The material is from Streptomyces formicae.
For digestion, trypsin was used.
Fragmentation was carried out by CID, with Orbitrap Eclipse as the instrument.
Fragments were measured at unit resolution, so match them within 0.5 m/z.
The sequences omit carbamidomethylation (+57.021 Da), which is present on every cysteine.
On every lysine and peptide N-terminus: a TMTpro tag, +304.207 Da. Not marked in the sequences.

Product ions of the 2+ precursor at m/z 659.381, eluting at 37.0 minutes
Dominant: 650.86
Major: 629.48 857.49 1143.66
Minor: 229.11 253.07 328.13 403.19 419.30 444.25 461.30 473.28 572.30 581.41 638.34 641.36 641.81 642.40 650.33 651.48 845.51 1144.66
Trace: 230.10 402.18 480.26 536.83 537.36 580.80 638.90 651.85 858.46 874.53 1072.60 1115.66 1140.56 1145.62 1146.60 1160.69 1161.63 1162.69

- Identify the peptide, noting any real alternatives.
  RPSAENLAR
Match probability: 0.98

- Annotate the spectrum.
  229.11 -> y(2)-NH3 | 461.30 -> b(1) | 473.28 -> y(4) | 536.83 -> b(7)^2 | 572.30 -> b(8)^2 | 650.86 -> precursor-H2O^2 | 845.51 -> b(5) | 857.49 -> y(8) | 858.46 -> y(8) isotope | 1072.60 -> b(7) | 1115.66 -> a(8) | 1143.66 -> b(8) | 1144.66 -> b(8) isotope

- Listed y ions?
  y4 and y8.

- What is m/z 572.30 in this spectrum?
  The peak at m/z 572.30 comes from b(8)^2, that is, the first 8 residues (RPSAENLA), charge 2+.

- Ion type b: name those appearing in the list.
  b1, b5, b7 and b8.